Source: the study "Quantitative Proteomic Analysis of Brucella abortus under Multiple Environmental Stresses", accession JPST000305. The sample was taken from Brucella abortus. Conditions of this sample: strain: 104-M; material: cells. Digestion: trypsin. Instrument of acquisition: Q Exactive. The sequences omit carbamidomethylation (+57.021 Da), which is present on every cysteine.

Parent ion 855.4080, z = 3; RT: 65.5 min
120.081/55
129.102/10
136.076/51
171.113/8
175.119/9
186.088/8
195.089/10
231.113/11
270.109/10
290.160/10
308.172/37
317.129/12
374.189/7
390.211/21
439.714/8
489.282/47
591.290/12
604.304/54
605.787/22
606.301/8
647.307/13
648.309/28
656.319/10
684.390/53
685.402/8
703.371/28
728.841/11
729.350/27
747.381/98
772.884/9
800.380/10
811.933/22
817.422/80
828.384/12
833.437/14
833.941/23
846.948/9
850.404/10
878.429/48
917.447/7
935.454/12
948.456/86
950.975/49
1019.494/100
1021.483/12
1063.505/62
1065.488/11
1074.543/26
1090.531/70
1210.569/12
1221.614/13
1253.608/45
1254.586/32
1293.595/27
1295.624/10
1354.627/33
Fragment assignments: 1019.494 is y9 | 747.381 is b8 | 948.456 is y8 | 817.422 is y7 | 1090.531 is y10 | 1063.505 is b11 | 120.081 is immonium F | 604.304 is y5 | 136.076 is immonium Y | 878.429 is b9 | 489.282 is y4 | 1253.608 is y11 | 308.172 is b3 | 1354.627 is y12 | 703.371 is y6 | 648.309 is b7 | 1293.595 is b13-H2O | 605.787 is b12²⁺ | 390.211 is y3 | 647.307 is b13-H2O²⁺ | 591.290 is b6 | 317.129 is int MGQ | 1210.569 is b12 | 935.454 is b10 | 728.841 is b14-H2O²⁺ | 656.319 is b13²⁺ | 290.160 is b3-H2O | 195.089 is b2 | 800.380 is y7-NH3 | 175.119 is y1 | 171.113 is int GL | 186.088 is int GQ | 439.714 is b9²⁺ | 374.189 is b8²⁺
Possible identities:
  HGLPADGVMGQFTYAAMNVDVNTR, probability 99%
Theoretical neutral mass: 2563.1948 Da | Intensity explained: 75% | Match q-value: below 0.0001 | Organism: Brucella abortus | Neutral mass: 2563.202 Da